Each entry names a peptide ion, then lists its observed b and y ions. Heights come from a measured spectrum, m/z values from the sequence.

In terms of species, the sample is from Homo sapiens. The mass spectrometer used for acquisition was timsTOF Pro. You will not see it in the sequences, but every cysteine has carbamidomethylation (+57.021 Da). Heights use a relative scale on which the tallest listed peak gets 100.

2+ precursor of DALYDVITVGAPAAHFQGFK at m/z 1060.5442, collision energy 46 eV
463.219 74 b4+
479.261 55 y4+
578.246 42 b5+
626.330 100 y5+
677.314 84 b6+
763.389 46 y6+
790.398 100 b7+
834.426 77 y7+
891.446 50 b8+
905.463 43 y8+
1002.516 63 y9+
1047.536 22 b10+
1073.553 57 y10+
1130.574 80 y11+
1229.643 31 y12+
1330.690 8 y13+
1443.774 43 y14+
1542.843 33 y15+

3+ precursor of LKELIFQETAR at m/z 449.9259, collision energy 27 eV
242.186 55 b2+
347.204 19 y3+
371.229 40 b3+
476.246 69 y4+
484.313 61 b4+
597.397 49 b5+
604.305 100 y5+
744.465 25 b6+
751.373 39 y6+
864.457 21 y7+
1106.584 30 y9+

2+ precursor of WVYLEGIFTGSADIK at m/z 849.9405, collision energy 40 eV
260.197 100 y2+
286.155 91 b2+
375.224 67 y3+
449.218 56 b3+
590.314 37 y6+
691.362 65 y7+
748.366 75 b6+
838.430 7 y8+
861.451 42 b7+
951.515 40 y9+
1008.519 52 b8+
1008.536 54 y10+
1137.579 80 y11+
1250.663 21 y12+
1324.657 48 b12+
1413.726 69 y13+

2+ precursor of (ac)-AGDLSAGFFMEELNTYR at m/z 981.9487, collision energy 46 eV
286.103 58 b3+
338.182 53 y2+
399.187 32 b4+
439.230 78 y3+
486.219 47 b5+
553.273 59 y4+
557.257 74 b6+
614.278 88 b7+
761.346 100 b8+
795.400 38 y6+
924.442 57 y7+
1055.483 39 y8+
1202.551 60 y9+
1477.678 24 y12+
1564.710 52 y13+

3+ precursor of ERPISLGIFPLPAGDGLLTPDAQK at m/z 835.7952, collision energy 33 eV
346.208 64 y3+
507.293 86 b9++
555.819 87 b10++
558.288 50 y5+
612.361 44 b11++
641.836 78 y13++
659.336 53 y6+
660.887 72 b12++
696.404 67 b6+
696.406 94 b13++
698.378 55 y14++
746.904 73 y15++
753.425 49 b7+
772.420 100 y7+
820.438 59 y16++
866.509 51 b8+
867.483 92 b17++
885.504 59 y8+
924.025 52 b18++
942.525 14 y9+
974.549 46 b19++
1013.578 43 b9+
1057.552 64 y10+
1114.574 59 y11+
1223.715 65 b11+
1282.664 52 y13+
1492.801 70 y15+

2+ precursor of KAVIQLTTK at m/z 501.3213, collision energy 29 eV
248.160 100 y2+
349.208 6 y3+
412.292 44 b4+
462.292 35 y4+
540.350 34 b5+
590.351 82 y5+
703.435 77 y6+
754.482 24 b7+
802.503 56 y7+
855.530 30 b8+
873.540 77 y8+

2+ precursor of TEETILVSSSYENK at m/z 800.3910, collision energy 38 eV
261.156 62 y2+
360.140 70 b3+
687.356 49 b6+
727.326 44 y6+
814.358 80 y7+
913.426 81 y8+
960.488 15 b9+
1026.510 100 y9+
1240.642 42 y11+

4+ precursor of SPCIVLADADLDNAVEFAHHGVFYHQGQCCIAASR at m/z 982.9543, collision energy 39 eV
345.123 90 b3+
458.207 100 b4+
557.275 97 b5+
644.288 66 y11++
670.359 59 b6+
741.396 51 b7+
856.423 49 b8+
927.460 43 b9+
945.928 64 y16++
1022.451 32 y9+
1042.487 58 b10+
1088.510 50 b20++
1390.150 59 b25++

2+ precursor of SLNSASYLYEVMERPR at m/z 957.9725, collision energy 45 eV
428.273 100 y3+
560.267 63 b6+
688.356 64 y5+
787.424 45 y6+
916.467 62 y7+
1079.530 55 y8+
1128.521 54 b10+

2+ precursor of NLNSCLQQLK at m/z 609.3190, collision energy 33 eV
260.197 96 y2+
516.314 42 y4+
629.398 100 y5+
789.429 55 y6+
876.461 59 y7+
990.504 14 y8+
1103.588 26 y9+

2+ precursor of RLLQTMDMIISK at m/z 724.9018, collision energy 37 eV
234.145 78 y2+
347.229 87 y3+
460.313 92 y4+
591.353 43 y5+
858.450 56 b7+
989.491 100 b8+
1102.575 83 b9+
1215.659 43 b10+
1292.695 62 y11+

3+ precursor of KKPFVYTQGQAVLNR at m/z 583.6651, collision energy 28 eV
289.162 78 y2+
402.246 51 y3+
496.782 53 b8++
501.314 67 y4+
501.318 64 b4+
572.352 100 y5+
575.304 73 y10++
589.322 71 b10++
600.387 56 b5+
700.410 65 y6+
746.899 68 y13++
757.432 50 y7+
763.450 68 b6+
810.946 82 y14++
864.498 39 b7+
885.490 29 y8+
986.538 37 y9+
1049.578 59 b9+
1149.601 40 y10+

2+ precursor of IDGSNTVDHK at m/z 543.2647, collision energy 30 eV
284.172 100 y2+
599.315 52 y5+
713.358 72 y6+
857.411 66 y8+
972.438 39 y9+

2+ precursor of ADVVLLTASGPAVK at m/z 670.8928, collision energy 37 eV
246.181 45 y2+
286.140 40 b3+
385.208 46 b4+
414.271 69 y4+
471.293 40 y5+
498.292 44 b5+
558.325 51 y6+
611.376 30 b6+
629.362 56 y7+
712.424 43 b7+
730.409 63 y8+
783.461 39 b8+
843.493 100 y9+
956.578 98 y10+
1055.646 36 y11+